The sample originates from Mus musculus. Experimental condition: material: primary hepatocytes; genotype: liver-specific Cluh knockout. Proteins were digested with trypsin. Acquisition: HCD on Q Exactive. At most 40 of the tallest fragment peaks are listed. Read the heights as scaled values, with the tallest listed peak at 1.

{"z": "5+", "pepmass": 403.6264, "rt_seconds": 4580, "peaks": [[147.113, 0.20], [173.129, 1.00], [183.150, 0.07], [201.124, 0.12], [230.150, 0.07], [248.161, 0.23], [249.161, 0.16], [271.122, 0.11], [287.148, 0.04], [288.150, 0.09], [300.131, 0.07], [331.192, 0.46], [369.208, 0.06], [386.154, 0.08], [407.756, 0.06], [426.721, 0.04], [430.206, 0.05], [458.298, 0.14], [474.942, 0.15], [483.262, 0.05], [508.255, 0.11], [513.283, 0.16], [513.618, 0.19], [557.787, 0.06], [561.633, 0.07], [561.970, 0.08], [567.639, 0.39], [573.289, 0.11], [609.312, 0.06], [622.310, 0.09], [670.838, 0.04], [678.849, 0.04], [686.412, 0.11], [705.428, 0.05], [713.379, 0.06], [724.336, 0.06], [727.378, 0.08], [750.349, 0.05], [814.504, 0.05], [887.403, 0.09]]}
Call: SILYDERSVHKVEPITK (prob. 0.99)
Elemental formula: C90H148N24O28; Explained intensity: 55%; Source protein: Proteasome subunit alpha type-2 (Psma2, P49722); Protein positions: 54-70; Protein's organism: Mus musculus; Neutral mass: 2013.096 Da; Order not shown by the fragments: S1-I2, E6-H10, V12-E13, P14-I15
Annotated peaks:
173.129 a2
567.639 y14+++
248.161 y2
147.113 y1
513.618 y13+++ isotope
513.283 y13+++
474.942 y12+++
458.298 y4
201.124 b2
686.412 y6
230.150 y2-H2O
407.756 y7++
814.504 y7